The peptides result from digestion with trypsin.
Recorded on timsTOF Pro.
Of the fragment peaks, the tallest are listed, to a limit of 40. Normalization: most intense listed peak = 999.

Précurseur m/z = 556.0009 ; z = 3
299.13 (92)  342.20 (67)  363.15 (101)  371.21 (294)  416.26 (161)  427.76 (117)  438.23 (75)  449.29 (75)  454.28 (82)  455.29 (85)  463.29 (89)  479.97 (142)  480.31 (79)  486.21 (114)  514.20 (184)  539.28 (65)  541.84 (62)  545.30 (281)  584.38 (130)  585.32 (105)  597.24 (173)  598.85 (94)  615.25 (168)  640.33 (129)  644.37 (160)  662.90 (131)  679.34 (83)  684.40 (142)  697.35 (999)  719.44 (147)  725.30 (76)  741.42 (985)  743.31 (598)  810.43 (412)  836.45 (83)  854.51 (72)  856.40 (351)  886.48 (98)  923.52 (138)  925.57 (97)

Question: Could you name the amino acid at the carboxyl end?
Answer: Arginine, R.

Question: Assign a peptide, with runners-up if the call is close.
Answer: VEIKDVKLPVQ[Deamidated]LQR
Conf.: high
Runners-up: VEIKDVKLPVQLQ[Deamidated]R, very low
The site of the modification is ambiguous.

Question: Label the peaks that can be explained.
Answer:
* 342.20 = b3
* 371.21 = y6++
* 416.26 = y3
* 427.76 = y7++
* 454.28 = b8-H2O++
* 463.29 = b8++
* 479.97 = y12+++
* 545.30 = y4
* 585.32 = b5
* 598.85 = y10++
* 644.37 = y5
* 662.90 = y11++
* 684.40 = b6
* 719.44 = y12++
* 741.42 = y6
* 854.51 = y7
* 925.57 = b8